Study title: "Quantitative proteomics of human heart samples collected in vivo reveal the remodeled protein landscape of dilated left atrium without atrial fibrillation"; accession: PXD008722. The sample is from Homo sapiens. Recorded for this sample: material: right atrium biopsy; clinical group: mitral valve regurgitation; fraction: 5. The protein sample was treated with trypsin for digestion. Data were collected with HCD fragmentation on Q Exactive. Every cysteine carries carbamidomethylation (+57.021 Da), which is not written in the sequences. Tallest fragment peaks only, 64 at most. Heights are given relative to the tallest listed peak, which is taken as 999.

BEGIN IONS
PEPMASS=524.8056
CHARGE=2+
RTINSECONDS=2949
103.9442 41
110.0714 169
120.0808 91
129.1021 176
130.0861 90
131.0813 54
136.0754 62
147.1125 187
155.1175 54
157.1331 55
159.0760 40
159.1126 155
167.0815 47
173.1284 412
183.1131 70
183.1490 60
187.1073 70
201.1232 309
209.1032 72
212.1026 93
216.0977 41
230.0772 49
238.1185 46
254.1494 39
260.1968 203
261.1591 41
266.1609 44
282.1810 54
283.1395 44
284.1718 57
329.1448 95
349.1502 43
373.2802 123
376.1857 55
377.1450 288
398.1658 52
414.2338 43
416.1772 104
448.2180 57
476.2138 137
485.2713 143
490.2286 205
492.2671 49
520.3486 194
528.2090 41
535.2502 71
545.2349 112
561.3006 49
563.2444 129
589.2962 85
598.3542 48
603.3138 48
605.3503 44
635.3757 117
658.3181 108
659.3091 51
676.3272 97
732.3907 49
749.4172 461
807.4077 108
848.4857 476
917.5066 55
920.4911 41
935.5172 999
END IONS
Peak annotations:
147.1125 → y(1) +K
260.1968 → y(2) +I
373.2802 → y(3) +I
520.3486 → y(4) +F
635.3757 → y(5) +D
749.4172 → y(6) +N
848.4857 → y(7) +V
935.5172 → y(8) +S
201.1232 → b(2) +IS
414.2338 → b(4) +VN
676.3272 → b(6) +DF
129.1021 → y(1)-H2O
130.0861 → y(1)-NH3
732.3907 → y(6)-NH3
917.5066 → y(8)-H2O
183.1131 → b(2)-H2O
282.1810 → b(3)-H2O
658.3181 → b(6)-H2O
173.1284 → a(2)
159.1126 → int. SV-CO
187.1073 → int. SV
230.0772 → int. ND
261.1591 → int. FI
329.1448 → int. VND
376.1857 → int. DFI
377.1450 → int. NDF
416.1772 → int. SVND
476.2138 → int. VNDF
490.2286 → int. NDFI
120.0808 → imm(F)
Peptide call: ISVNDFIIK
Conf.: 99%
Molecular formula: C49H81N11O14
Calculated monoisotopic mass: 1047.5964 Da
Matched intensity: 72%
Bond coverage: 8 of 8
From protein: Dihydrolipoyllysine-residue acetyltransferase component of pyruvate dehydrogenase complex, mitochondrial (DLAT, P10515)
Organism: Homo sapiens
Stretches of unproven order: none